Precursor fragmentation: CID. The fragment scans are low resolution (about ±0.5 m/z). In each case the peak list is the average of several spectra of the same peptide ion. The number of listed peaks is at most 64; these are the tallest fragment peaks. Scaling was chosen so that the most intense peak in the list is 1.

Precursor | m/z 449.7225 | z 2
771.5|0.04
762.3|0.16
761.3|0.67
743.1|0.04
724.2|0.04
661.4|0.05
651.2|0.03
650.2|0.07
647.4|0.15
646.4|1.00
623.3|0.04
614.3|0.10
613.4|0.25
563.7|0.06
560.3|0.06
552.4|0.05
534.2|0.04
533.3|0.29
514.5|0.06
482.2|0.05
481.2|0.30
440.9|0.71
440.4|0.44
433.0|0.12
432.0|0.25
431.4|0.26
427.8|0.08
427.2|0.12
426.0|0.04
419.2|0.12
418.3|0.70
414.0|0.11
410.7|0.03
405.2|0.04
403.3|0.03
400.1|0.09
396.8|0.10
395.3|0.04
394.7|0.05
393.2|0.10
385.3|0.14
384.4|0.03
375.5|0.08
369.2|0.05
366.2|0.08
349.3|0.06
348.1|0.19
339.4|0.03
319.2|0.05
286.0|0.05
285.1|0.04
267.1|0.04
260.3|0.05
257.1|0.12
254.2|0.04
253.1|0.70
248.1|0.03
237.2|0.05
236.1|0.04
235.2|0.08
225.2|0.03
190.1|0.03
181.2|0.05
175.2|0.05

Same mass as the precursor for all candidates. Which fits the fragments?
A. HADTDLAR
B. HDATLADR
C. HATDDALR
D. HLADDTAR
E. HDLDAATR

E
b and y ions matched in the spectrum: 4 for A, 6 for B, 4 for C, 4 for D and 12 for E.

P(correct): 99%
Labelled peaks:
175.2  y1
225.2  a2
235.2  b2-H2O
253.1  b2
348.1  b3-H2O
366.2  b3
418.3  y4
419.2  y4 13C
440.9  precursor-H2O++
481.2  b4
482.2  b4 13C
533.3  y5
552.4  b5
623.3  b6
646.4  y6
647.4  y6 13C
761.3  y7
762.3  y7 13C